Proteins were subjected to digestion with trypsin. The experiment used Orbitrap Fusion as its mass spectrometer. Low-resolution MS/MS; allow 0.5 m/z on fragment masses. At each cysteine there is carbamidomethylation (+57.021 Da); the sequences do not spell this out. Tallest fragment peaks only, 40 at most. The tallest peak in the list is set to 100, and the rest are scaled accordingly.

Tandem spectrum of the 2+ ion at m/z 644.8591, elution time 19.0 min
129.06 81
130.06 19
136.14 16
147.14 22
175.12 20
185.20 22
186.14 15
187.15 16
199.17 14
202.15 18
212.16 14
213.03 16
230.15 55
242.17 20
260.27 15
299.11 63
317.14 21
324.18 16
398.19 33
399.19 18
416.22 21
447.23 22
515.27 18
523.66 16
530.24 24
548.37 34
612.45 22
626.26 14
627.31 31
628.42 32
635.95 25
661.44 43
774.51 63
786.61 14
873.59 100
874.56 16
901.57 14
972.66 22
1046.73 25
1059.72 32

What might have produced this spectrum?
NDSVVILTGKDK
Assignment confidence: very strong, 99%
Lower-ranked matches: nothing close

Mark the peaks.
129.06 (y1-H2O), 147.14 (y1), 202.15 (a2), 212.16 (b2-H2O), 213.03 (b2-NH3), 230.15 (b2), 299.11 (b3-H2O), 317.14 (b3), 398.19 (b4-H2O), 416.22 (b4), 447.23 (y4), 515.27 (b5), 530.24 (y5-H2O or y10 2+), 548.37 (y5), 628.42 (b6), 635.95 (precursor-H2O 2+), 661.44 (y6), 774.51 (y7), 873.59 (y8), 874.56 (y8 isotope), 972.66 (y9), 1059.72 (y10)